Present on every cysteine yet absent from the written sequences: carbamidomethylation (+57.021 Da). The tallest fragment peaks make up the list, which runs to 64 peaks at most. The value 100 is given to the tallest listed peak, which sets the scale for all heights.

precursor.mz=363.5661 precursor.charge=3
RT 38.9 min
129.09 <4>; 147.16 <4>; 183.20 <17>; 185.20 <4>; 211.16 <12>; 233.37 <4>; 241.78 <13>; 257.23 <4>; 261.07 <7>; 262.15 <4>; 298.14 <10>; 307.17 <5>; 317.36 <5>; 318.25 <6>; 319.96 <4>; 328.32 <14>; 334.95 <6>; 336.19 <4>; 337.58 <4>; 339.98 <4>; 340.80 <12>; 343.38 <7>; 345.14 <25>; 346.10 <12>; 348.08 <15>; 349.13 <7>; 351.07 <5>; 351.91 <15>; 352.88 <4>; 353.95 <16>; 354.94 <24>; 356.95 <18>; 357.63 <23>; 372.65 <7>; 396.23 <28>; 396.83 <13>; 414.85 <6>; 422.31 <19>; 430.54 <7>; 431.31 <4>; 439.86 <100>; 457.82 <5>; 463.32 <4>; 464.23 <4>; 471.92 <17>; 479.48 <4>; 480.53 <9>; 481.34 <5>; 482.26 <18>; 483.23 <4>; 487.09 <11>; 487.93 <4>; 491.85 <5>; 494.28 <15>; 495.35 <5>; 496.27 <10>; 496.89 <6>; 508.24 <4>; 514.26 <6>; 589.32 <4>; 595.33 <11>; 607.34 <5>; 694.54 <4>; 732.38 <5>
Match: PLSPVLHVVK, 99%
Monoisotopic mass: 1087.6754 Da | Precursor mass error: +1.0 ppm | Share of listed intensity explained: 56% | Bonds covered: 9 of 9 | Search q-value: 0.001 | From protein: SEC24 homolog B, COPII coat complex component (Sec24b, A0ABK0LR69) | Taxon: Rattus norvegicus | Precursor neutral mass: 1087.676 Da | Order taken from the database: none
Explained peaks:
  129.09 y1-H2O
  147.16 y1
  183.20 a2
  211.16 b2
  241.78 y4++
  298.14 b3 or y5++
  345.14 y3
  348.08 y6++
  357.63 precursor-H2O+++
  372.65 b7++
  396.23 y7++
  422.31 b8++
  439.86 y8++
  464.23 y4-H2O
  471.92 b9++
  482.26 y4
  483.23 y4 M+1
  494.28 b5
  495.35 b5 M+1
  496.27 y9++
  589.32 b6-H2O
  595.33 y5
  607.34 b6
  694.54 y6

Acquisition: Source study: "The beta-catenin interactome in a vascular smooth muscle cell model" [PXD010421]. Sample source (organism): Rattus norvegicus. The sample: strain: A10 (ATCC CRL-1476); material: aortic vascular smooth muscle cells; medium: high glucose DMEM with 10% fetal bovine serum; treatment: anti-beta-catenin antibody pull-down; extract: immunoprecipitate eluate. The digest was prepared with trypsin. MS/MS on LTQ Orbitrap Elite, fragmentation by CID. Expect fragment mass errors of up to 0.5 m/z.